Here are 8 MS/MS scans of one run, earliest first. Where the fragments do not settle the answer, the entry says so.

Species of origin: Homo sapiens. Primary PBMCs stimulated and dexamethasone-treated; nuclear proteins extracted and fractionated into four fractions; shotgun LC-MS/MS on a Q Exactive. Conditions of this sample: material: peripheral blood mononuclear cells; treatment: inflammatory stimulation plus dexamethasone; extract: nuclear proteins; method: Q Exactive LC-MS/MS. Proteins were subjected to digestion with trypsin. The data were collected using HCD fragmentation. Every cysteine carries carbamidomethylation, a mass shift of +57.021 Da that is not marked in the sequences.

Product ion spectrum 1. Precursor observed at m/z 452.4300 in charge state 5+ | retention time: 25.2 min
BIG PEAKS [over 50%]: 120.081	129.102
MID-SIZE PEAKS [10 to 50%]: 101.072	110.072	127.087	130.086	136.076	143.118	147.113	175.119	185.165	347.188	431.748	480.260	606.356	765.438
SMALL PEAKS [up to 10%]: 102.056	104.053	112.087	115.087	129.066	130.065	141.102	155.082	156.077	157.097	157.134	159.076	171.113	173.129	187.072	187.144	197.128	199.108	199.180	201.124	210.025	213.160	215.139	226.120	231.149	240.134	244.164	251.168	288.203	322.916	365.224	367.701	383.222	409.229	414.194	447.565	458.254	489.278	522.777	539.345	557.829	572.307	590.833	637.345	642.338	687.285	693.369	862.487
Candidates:
1. KFGFVDAQKEDMPPEHVRK (confidence 90%)
Backbone bonds with an ion: 5 of 18
Taxon: Homo sapiens
Peaks accounted for: y1 at 147.11, y4 at 539.35, y6 at 765.44, y6^2+ at 383.22, y7 at 862.49, y7^2+ at 431.75, b4 at 480.26, y1-H2O at 129.10, y1-NH3 at 130.09, Imm-Q at 101.07, Imm-E at 102.06, Imm-M at 104.05, Imm-H at 110.07, Imm-R-NH3 at 112.09, Imm-F at 120.08

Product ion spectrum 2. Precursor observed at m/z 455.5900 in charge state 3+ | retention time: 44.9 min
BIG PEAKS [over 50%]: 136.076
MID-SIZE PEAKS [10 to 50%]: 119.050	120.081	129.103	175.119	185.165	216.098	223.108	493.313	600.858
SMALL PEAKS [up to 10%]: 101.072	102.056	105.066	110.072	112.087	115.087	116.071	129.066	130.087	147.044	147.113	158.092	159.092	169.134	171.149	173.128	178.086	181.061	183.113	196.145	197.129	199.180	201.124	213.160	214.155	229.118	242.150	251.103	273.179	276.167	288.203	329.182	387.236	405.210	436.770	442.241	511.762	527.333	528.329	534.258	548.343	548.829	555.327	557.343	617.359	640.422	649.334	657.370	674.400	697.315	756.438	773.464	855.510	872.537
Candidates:
1. YSQLVVETIRR at M+1 (confidence 85%)
Backbone bonds with an ion: 8 of 10
Taxon: Homo sapiens
Peaks accounted for: y1 at 175.12, y4^2+ at 273.18, y5 at 674.40, y6 at 773.46, y6^2+ at 387.24, y7 at 872.54, y7^2+ at 436.77, y8^2+ at 493.31, y9^2+ at 557.34, y10^2+ at 600.86, b2 at 251.10, y1-NH3 at 158.09, y4-NH3 at 528.33, y5-NH3 at 657.37, y6-NH3 at 756.44, y7-NH3 at 855.51, y9-NH3^2+ at 548.83, a2 at 223.11, int. LV-CO at 185.17, int. VE-CO at 201.12, int. LV at 213.16, int. QL-CO at 214.16, int. SQ at 216.10, int. VE at 229.12, int. QL at 242.15, int. SQL at 329.18, Imm-Q at 101.07, Imm-E at 102.06, Imm-R-NH3 at 112.09, Imm-Y at 136.08

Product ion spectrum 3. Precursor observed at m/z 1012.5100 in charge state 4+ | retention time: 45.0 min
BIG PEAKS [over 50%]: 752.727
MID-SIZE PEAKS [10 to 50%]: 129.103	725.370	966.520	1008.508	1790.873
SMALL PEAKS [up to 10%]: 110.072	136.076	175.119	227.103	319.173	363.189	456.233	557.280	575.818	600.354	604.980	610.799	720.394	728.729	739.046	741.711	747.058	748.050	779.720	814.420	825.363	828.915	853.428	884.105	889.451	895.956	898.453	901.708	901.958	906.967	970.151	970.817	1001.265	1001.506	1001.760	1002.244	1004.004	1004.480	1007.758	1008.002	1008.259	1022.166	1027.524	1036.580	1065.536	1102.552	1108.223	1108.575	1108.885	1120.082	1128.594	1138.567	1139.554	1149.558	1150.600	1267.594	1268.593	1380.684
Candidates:
1. VKTDRPLPENPYHSRPRPDPSPEIEGDLQPATHGSR at M+1 (confidence 90%)
Backbone bonds with an ion: 15 of 35
Taxon: Homo sapiens
Peaks accounted for: y1 at 175.12, y3 at 319.17, y4 at 456.23, y5 at 557.28, y7 at 725.37, y7^2+ at 363.19, y8 at 853.43, y9 at 966.52, y11 at 1138.57, y12 at 1267.59, y13 at 1380.68, y17 at 1790.87, y31^3+ at 1149.56, b5 at 600.35, b9 at 1036.58, b10 at 1150.60, b10^2+ at 575.82, b15^2+ at 895.96, b19^2+ at 1128.59, b19^3+ at 752.73, b23^3+ at 889.45, b25^3+ at 970.15, b27^3+ at 1027.52, b19-NH3^2+ at 1120.08, parent-H2O^4+ at 1007.76, parent-NH3^4+ at 1008.00, int. PE at 227.10, Imm-H at 110.07, Imm-Y at 136.08, parent-NH3^4+ iso1 at 1008.26, parent-NH3^4+ iso2 at 1008.51, y12 iso1 at 1268.59

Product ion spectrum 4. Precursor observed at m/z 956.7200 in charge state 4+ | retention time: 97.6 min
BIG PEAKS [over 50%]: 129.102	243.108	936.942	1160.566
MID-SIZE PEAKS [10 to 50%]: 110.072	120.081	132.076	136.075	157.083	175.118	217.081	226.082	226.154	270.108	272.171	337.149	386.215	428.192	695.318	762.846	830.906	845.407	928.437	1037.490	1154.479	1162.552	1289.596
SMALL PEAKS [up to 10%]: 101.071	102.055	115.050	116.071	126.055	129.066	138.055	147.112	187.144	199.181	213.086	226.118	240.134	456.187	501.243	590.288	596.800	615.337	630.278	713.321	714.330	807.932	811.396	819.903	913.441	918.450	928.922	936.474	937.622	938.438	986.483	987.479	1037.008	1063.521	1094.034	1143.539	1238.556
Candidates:
1. NQKPKPENQDESELLTVPDGWKEPAFSKEDNPR at M+1 (confidence 90%)
Backbone bonds with an ion: 17 of 32
Taxon: Homo sapiens
Peaks accounted for: y1 at 175.12, y2 at 272.17, y3 at 386.22, y4 at 501.24, y5 at 630.28, y7 at 845.41, y9 at 1063.52, y10 at 1160.57, y11 at 1289.60, y14^2+ at 830.91, y16^2+ at 936.94, y17^2+ at 986.48, y18^2+ at 1037.01, b2 at 243.11, b8 at 936.47, b10^2+ at 590.29, b13^2+ at 762.85, y10-NH3 at 1143.54, y16-NH3^2+ at 928.44, b2-NH3 at 226.08, b4-NH3^2+ at 226.12, b10-NH3 at 1162.55, int. PD at 213.09, int. ES at 217.08, int. KP at 226.15, int. PDG at 270.11, int. PDGW at 456.19, int. PDGWKE at 713.32, Imm-Q at 101.07, Imm-E at 102.06, Imm-F at 120.08, int. PDGWKE iso1 at 714.33

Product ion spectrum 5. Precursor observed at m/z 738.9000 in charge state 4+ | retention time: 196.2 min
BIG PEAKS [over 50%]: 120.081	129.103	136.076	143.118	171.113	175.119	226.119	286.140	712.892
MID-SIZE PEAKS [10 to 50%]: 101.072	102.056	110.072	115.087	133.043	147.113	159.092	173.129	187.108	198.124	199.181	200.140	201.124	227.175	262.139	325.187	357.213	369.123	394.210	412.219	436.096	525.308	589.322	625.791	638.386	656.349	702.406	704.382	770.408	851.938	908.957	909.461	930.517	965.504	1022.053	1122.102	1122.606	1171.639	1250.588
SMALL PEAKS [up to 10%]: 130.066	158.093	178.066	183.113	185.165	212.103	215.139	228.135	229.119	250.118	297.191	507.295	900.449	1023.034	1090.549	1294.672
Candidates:
1. GLDVPQVSLIINYDLPNNRELYIHR at M+1 (confidence 90%)
Backbone bonds with an ion: 12 of 24
Taxon: Homo sapiens
Peaks accounted for: y1 at 175.12, y10^2+ at 656.35, y11^2+ at 712.89, y12^2+ at 770.41, y13^2+ at 851.94, y14^2+ at 908.96, y15^2+ at 965.50, y16^2+ at 1022.05, y18^2+ at 1122.10, y19^2+ at 1171.64, b2 at 171.11, b3 at 286.14, y1-NH3 at 158.09, y10-NH3 at 1294.67, y11-NH3^2+ at 704.38, y14-NH3^2+ at 900.45, a2 at 143.12, int. SL-CO at 173.13, int. SL-H2O at 183.11, int. VS at 187.11, int. PQ-CO at 198.12, int. LI-CO at 199.18, int. QV-CO at 200.14, int. SL at 201.12, int. PN at 212.10, int. PQ at 226.12, int. LI at 227.18, int. QV at 228.14, int. LD at 229.12, int. VPQ at 325.19, int. PQVS at 412.22, int. PQVSLI at 638.39, Imm-Q at 101.07, Imm-E at 102.06, Imm-H at 110.07, Imm-Y at 136.08, y14^2+ iso1 at 909.46, y18^2+ iso1 at 1122.61

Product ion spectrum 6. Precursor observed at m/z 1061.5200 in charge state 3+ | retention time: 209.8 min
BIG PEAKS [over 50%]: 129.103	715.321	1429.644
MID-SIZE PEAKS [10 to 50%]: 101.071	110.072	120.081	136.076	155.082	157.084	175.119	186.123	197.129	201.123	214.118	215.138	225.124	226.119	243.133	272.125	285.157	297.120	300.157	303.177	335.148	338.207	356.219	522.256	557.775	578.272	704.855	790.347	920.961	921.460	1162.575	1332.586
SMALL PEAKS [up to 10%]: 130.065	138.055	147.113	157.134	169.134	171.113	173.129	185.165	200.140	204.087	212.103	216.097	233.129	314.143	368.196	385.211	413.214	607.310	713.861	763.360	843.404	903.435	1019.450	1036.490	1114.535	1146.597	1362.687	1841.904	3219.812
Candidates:
1. EILVGDVGQTVDDPYATFVKMLPDKDCR at M+1 (confidence 55%)
2. EILVGDVGQ(deam)TVDDPYATFVKMLPDKDCR (confidence 35%)
Taxon: Homo sapiens
Peaks accounted for for the leading candidate: y1 at 175.12, y2 at 335.15, y4 at 578.27, y6 at 790.35, y7 at 903.44, y9 at 1162.58, y11^2+ at 704.86, y15^2+ at 920.96, b2 at 243.13, b3 at 356.22, b2-H2O at 225.12, b3-H2O at 338.21, a2 at 215.14, int. VGD at 272.13, int. VGQ at 285.16, int. LVGD at 385.21, Imm-Q at 101.07, Imm-F at 120.08, Imm-Y at 136.08, y15^2+ iso1 at 921.46

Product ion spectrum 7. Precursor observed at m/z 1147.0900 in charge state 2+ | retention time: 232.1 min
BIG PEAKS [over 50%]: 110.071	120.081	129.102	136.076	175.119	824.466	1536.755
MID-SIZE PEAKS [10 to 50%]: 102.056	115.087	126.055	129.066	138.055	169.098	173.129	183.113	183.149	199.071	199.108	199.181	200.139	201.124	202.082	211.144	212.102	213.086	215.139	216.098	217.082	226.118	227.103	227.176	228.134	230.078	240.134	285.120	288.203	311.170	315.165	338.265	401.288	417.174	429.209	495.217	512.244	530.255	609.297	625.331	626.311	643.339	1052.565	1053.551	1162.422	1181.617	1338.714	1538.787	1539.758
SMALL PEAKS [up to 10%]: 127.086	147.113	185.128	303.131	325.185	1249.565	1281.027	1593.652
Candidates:
1. ILTNSNLPEEELDFFEILR at M+1 (confidence 90%)
Backbone bonds with an ion: 9 of 18
Taxon: Homo sapiens
Peaks accounted for: y1 at 175.12, y2 at 288.20, y3 at 401.29, y6 at 824.47, y8 at 1052.57, y9 at 1181.62, y12 at 1536.76, b2 at 227.18, b6 at 643.34, b6-H2O at 625.33, b6-NH3 at 626.31, a2 at 199.18, int. TNS-H2O at 285.12, int. TNS at 303.13, int. SNL at 315.17, int. NLP at 325.19, int. TNSN at 417.17, int. NSNL at 429.21, Imm-E at 102.06, Imm-F at 120.08

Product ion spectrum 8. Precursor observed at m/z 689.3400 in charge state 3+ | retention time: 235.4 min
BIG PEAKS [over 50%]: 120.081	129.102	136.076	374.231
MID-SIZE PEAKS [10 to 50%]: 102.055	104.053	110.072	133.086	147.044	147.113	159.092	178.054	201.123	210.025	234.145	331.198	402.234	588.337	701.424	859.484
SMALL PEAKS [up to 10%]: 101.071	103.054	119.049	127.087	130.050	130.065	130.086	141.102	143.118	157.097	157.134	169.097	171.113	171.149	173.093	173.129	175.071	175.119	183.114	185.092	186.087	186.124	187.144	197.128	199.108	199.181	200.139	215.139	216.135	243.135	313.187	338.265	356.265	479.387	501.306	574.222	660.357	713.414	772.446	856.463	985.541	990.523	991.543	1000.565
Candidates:
1. DSWNAGIMTVMSALSVAPSK at M+1 (confidence 85%)
Backbone bonds with an ion: 11 of 19
Taxon: Homo sapiens
Peaks accounted for: y1 at 147.11, y2 at 234.15, y3 at 331.20, y4 at 402.23, y5 at 501.31, y6 at 588.34, y7 at 701.42, y8 at 772.45, y9 at 859.48, y10 at 990.52, b5 at 574.22, y1-H2O at 129.10, y1-NH3 at 130.09, y2-H2O at 216.14, y3-H2O at 313.19, y3-H2O^2+ at 157.10, a2 at 175.07, Imm-M at 104.05, Imm-W at 159.09